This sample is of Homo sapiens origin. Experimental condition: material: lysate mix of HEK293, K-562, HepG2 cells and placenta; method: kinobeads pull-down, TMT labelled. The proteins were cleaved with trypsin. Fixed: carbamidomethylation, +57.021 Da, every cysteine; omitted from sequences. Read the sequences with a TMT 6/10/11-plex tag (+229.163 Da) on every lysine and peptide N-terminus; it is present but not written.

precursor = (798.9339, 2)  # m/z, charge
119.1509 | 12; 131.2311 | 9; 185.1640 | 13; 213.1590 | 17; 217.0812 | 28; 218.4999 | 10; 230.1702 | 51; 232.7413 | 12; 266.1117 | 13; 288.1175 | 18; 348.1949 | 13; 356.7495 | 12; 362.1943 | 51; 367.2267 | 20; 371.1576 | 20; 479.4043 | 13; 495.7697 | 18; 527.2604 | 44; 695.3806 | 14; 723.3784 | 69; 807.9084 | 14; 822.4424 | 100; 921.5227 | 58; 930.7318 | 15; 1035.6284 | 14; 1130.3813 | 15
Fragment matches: 367.2267 -> b1 +H, 527.2604 -> b2 +C, 723.3784 -> b4 +PV, 822.4424 -> b5 +V, 921.5227 -> b6 +V, 495.7697 -> b7-H2O 2+, 695.3806 -> a4, 185.1640 -> IV-CO internal, 213.1590 -> IV internal, 217.0812 -> SE internal, 288.1175 -> SEA internal, 230.1702 -> cleaved tag
Putative peptide: HCPVVVSEATIVG
Assignment confidence: 0.75
Alternative assignments: other (0.25)
Neutral mass: 1595.853 Da